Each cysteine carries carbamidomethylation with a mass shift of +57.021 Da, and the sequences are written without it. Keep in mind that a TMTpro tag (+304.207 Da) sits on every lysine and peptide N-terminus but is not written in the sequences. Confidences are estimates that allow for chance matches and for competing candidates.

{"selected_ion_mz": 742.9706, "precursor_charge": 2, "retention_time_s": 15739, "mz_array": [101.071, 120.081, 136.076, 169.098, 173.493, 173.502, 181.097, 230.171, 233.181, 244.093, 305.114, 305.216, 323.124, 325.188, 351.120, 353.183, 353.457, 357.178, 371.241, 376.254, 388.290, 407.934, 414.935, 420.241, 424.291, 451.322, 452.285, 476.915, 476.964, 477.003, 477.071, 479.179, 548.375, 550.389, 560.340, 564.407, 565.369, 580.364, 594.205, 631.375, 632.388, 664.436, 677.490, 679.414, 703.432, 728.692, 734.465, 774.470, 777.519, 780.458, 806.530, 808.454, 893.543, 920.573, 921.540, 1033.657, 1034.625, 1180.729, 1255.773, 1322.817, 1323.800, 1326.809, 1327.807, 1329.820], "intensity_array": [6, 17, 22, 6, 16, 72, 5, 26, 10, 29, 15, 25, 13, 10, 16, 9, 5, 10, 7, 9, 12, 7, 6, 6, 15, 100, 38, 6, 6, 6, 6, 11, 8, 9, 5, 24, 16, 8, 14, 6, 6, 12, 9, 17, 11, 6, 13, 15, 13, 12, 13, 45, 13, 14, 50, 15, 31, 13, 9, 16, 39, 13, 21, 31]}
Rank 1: FLNELLK (prob. 0.65); FLNELIK (prob. 0.35)
Observed mass: 1483.927 Da
Fragment annotation for the first candidate: 451.322 (y1), 564.407 (y2), 677.490 (y3), 806.530 (y4), 920.573 (y5), 1033.657 (y6), 452.285 (b1), 565.369 (b2), 679.414 (b3), 808.454 (b4), 921.540 (b5), 1034.625 (b6), 424.291 (a1), 780.458 (a4), 893.543 (a5), 734.465 (p-NH3 2+), 357.178 (internal LNE), 120.081 (Imm-F), 305.216 (tag ion)

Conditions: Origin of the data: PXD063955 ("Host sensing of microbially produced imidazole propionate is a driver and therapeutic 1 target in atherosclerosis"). The origin of the sample is Mus musculus. The digest was prepared with trypsin. Recorded with HCD fragmentation (instrument: Orbitrap Fusion).